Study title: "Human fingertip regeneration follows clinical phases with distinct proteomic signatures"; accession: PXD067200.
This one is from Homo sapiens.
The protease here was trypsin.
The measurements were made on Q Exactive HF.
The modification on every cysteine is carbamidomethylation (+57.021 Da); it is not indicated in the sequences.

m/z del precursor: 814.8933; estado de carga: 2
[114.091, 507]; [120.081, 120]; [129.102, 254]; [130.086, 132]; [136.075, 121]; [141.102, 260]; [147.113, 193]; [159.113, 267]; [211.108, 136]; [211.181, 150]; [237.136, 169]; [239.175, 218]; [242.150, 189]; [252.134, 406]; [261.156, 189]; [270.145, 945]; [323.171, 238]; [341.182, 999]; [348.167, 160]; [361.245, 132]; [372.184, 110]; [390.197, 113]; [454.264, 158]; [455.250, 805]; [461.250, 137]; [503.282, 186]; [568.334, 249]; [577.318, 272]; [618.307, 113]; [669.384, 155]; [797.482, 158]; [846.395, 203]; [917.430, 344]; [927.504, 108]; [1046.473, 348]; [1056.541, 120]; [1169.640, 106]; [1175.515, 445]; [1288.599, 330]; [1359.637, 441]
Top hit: (+42.01)-VQALEEANNDLENK (prob. 80%)
Measured neutral mass: 1627.772 Da
What each peak is: y1 at 147.11, y2 at 261.16, y3 at 390.20, y4 at 503.28, y5 at 618.31, y7 at 846.40, y8 at 917.43, y9 at 1046.47, y10 at 1175.52, y11 at 1288.60, y12 at 1359.64, b2 at 270.15, b3 at 341.18, b4 at 454.26, y1-H2O at 129.10, y1-NH3 at 130.09, y3-H2O at 372.18, b2-H2O at 252.13, b3-H2O at 323.17, a1 at 114.09, a2 at 242.15